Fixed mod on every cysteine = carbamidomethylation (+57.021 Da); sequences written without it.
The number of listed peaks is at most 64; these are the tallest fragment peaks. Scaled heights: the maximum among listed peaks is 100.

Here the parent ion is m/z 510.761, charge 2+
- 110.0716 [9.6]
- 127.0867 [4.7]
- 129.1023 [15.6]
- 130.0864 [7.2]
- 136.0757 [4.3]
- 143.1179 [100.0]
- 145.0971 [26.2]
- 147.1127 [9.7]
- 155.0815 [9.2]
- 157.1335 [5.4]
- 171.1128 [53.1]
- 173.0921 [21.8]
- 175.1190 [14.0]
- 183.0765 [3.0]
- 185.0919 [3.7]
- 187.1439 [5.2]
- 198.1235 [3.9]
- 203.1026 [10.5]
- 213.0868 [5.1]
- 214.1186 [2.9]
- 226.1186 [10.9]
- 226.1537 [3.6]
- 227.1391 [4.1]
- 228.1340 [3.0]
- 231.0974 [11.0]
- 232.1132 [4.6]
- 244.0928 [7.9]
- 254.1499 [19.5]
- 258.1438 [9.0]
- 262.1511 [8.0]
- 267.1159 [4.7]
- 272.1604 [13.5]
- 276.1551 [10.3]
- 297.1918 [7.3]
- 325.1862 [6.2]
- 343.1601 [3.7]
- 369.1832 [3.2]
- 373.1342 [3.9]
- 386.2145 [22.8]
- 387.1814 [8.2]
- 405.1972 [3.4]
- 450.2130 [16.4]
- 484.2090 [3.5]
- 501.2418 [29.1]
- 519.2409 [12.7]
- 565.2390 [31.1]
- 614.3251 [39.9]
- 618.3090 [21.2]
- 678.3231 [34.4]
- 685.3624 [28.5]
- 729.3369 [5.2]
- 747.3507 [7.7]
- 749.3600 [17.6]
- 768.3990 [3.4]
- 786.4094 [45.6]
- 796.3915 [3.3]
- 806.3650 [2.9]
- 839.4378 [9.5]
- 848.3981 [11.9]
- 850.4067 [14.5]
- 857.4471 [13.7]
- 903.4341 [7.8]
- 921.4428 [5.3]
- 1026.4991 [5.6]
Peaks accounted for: 143.1179 -> a2 | 171.1128 -> b2 | 175.1190 -> y1 | 254.1499 -> b3-H2O | 272.1604 -> b3 | 325.1862 -> b4-H2O | 386.2145 -> y3-CH4SO | 450.2130 -> y3 | 501.2418 -> y4-CH4SO | 565.2390 -> y4 | 614.3251 -> y5-CH4SO | 678.3231 -> y5 | 685.3624 -> y6-CH4SO | 749.3600 -> y6 | 786.4094 -> y7-CH4SO | 850.4067 -> y7 | 857.4471 -> y8-CH4SO | 903.4341 -> y8-H2O | 921.4428 -> y8
Putative peptide: VATALDQM[Oxidation]R - 99%
Modified residues: oxidation on M8 | Monoisotopic mass: 1019.5070 Da | Cleavages seen: 7 of 8 | Neutral mass: 1019.507 Da | Order taken from the database: Q7-M8

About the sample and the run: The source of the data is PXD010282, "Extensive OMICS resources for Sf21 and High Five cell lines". Species listed for the study: Spodoptera frugiperda and Trichoplusia ni. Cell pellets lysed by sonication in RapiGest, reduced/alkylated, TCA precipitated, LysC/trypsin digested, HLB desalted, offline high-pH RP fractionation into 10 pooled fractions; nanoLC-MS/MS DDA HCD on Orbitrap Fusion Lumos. Sample conditions: strain: Sf21; material: cells; extract: tryptic peptides, high pH reversed-phase prefractionated; method: MaxQuant Andromeda peak list, HCD FTMS. Proteins were cut into peptides with trypsin. Charge deconvolution was applied to those fragments whose charge was readable.